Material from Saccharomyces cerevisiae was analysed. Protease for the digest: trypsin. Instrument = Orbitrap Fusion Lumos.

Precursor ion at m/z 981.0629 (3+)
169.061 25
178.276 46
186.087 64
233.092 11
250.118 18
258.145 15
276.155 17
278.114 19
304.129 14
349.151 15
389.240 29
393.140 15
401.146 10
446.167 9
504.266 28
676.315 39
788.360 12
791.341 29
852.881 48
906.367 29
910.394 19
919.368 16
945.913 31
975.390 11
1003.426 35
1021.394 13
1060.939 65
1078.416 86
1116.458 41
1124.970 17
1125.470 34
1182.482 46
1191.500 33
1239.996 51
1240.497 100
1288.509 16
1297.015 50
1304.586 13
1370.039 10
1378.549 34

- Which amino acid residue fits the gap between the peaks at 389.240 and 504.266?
  The match is aspartate (D): gap 115.026, residue mass 115.027.

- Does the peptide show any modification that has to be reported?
  No, there is none to report.

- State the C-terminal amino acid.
  Residue: lysine (K).

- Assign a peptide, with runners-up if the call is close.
  ANYNDDQDDADERDLLGDDDGDDLEK (confidence 99%)

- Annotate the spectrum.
  - 169.061: b2-NH3+
- 186.087: b2+
- 250.118: int(NY-CO)
- 258.145: y2-H2O+
- 276.155: y2+
- 278.114: int(NY)
- 349.151: b3+
- 389.240: y3+
- 393.140: int(YND)
- 446.167: b4-NH3+
- 504.266: y4+
- 676.315: y6+
- 788.360: y14++
- 791.341: y7+
- 852.881: y15++
- 906.367: y8+
- 910.394: y16++
- 919.368: y24+++
- 945.913: y17++
- 975.390: parent-NH3+++
- 1003.426: y18++
- 1021.394: y9+
- 1060.939: y19++
- 1078.416: y10+
- 1116.458: y20-NH3++
- 1124.970: y20++
- 1125.470: y20++ 13C
- 1182.482: y21++
- 1191.500: y11+
- 1239.996: y22++
- 1240.497: y22++ 13C
- 1288.509: y23-NH3++
- 1297.015: y23++
- 1304.586: y12+
- 1370.039: y24-NH3++
- 1378.549: y24++